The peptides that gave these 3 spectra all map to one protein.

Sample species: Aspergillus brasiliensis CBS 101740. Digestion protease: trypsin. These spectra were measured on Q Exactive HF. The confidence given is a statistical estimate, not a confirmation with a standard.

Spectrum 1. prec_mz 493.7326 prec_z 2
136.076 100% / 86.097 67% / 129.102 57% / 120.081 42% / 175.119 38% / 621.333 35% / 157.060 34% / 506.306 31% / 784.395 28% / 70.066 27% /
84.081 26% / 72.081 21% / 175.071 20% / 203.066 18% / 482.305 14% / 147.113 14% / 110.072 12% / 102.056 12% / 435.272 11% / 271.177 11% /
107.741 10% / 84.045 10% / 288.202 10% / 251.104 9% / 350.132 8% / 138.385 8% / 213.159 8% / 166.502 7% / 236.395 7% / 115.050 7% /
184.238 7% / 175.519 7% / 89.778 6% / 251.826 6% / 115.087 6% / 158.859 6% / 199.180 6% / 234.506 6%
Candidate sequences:
#1 SDYDAFIR | 0.99
Annotation: 175.119 is y1; 288.202 is y2; 435.272 is y3; 506.306 is y4; 621.333 is y5; 784.395 is y6; 203.066 is b2; 271.177 is y2-NH3; 175.071 is a2; 350.132 is int(YDA); 86.097 is imm L/I; 120.081 is imm F; 136.076 is imm Y

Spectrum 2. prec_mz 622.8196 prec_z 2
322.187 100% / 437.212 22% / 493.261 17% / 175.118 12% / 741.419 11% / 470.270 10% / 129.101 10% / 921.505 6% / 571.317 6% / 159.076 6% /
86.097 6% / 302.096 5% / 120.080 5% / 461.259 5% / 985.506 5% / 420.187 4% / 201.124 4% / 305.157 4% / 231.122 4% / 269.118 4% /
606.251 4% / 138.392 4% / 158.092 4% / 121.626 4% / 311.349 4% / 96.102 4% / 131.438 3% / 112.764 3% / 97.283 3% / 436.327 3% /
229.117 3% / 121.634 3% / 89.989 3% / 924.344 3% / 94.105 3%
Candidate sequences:
#1 SATPM(+15.99)GLTPPTR | 0.99
Annotation: 175.118 is y1; 470.270 is y4; 571.317 is y5; 741.419 is y7; 985.506 is y9; 493.261 is y9²⁺; 159.076 is b2; 158.092 is y1-NH3; 921.505 is y9-CH4SO; 461.259 is y9-CH4SO²⁺; 86.097 is imm L/I

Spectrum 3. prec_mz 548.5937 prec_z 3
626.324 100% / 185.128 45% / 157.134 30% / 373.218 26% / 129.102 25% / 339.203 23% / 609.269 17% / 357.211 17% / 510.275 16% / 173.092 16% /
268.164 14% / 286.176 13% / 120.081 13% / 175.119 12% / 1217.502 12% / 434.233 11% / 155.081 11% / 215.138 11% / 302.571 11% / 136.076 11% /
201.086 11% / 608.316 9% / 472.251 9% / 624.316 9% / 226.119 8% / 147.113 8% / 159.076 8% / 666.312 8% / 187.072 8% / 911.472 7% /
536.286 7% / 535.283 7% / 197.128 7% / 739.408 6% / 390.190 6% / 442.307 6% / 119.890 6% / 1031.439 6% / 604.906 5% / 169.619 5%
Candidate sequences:
#1 IAELGEDEYNHPTR | 0.99
Annotation: 175.119 is y1; 373.218 is y3; 510.275 is y4; 624.316 is y5; 1031.439 is y8; 1217.502 is y10; 609.269 is y10²⁺; 185.128 is b2; 157.134 is a2; 286.176 is a3; 136.076 is imm Y
Probable second peptide in the scan: LATAIPGPNNK, charge 2, m/z 548.31; its peaks: 147.113 is y1; 357.211 is b4; 472.251 is y4; 626.324 is y6; 739.408 is y7

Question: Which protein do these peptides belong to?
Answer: Peptide hydrolase (ASPBRDRAFT_33045, A0A1L9U9T4).

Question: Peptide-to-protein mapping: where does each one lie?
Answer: IAELGEDEYNHPTR (67-80), SATPMGLTPPTR (133-144), SDYDAFIR (403-410).

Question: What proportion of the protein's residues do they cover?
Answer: 34 out of 507 residues (7%).